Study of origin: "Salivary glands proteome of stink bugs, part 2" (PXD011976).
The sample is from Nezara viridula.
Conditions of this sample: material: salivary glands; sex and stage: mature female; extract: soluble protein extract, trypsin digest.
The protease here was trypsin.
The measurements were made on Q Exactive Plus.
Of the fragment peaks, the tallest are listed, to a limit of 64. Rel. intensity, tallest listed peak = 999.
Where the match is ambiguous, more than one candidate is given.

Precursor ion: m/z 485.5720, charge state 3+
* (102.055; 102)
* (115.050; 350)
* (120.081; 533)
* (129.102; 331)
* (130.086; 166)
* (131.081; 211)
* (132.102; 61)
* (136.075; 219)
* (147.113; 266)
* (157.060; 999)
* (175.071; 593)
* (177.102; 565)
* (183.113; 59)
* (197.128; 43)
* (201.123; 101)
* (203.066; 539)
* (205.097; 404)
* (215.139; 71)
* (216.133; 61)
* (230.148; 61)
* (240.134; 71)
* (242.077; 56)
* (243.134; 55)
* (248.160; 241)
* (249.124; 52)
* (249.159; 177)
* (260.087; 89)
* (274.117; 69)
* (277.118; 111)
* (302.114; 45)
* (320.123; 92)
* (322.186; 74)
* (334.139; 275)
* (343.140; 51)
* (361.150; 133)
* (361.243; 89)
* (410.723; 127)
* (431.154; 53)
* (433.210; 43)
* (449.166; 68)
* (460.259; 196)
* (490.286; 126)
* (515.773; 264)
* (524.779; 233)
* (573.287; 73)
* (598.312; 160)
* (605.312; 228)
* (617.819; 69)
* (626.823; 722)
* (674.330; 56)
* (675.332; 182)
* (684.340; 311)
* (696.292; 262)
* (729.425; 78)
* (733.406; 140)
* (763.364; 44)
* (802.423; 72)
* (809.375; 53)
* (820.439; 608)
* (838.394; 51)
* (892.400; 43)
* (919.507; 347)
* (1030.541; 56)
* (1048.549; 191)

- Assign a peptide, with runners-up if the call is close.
  SDGFEVSKDELTK
Match confidence: 0.99

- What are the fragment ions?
  y1 at 147.11 | y2 at 248.16 | y3 at 361.24 | y4 at 490.29 | y5 at 605.31 | y6 at 733.41 | y7 at 820.44 | y7^2+ at 410.72 | y8 at 919.51 | y8^2+ at 460.26 | y9 at 1048.55 | y9^2+ at 524.78 | y10^2+ at 598.31 | y11^2+ at 626.82 | y12^2+ at 684.34 | b2 at 203.07 | b3 at 260.09 | y1-18 at 129.10 | y1-17 at 130.09 | y2-18 at 230.15 | y7-18 at 802.42 | y9-18 at 1030.54 | y9-18^2+ at 515.77 | y11-18^2+ at 617.82 | y12-18^2+ at 675.33 | b3-18 at 242.08 | a2 at 175.07 | internal-GF-28 at 177.10 | internal-LT-18 at 197.13 | internal-GF at 205.10 | internal-LT at 215.14 | internal-SK at 216.13 | internal-EL at 243.13 | internal-FE-28 at 249.12 | internal-FE at 277.12 | internal-DGF at 320.12 | internal-GFE at 334.14 | internal-GFEV at 433.21 | internal-DGFE at 449.17 | imm E at 102.06 | imm F at 120.08

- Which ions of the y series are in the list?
  y1, y2, y3, y4, y5, y6, y7, y8, y9, y10, y11 and y12.

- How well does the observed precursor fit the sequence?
  theoretical_mz=485.5718; error=+0.4 ppm.

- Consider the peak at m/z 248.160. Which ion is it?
  Peak m/z 248.160 -> y2: the last 2 residues (TK), charge 1+.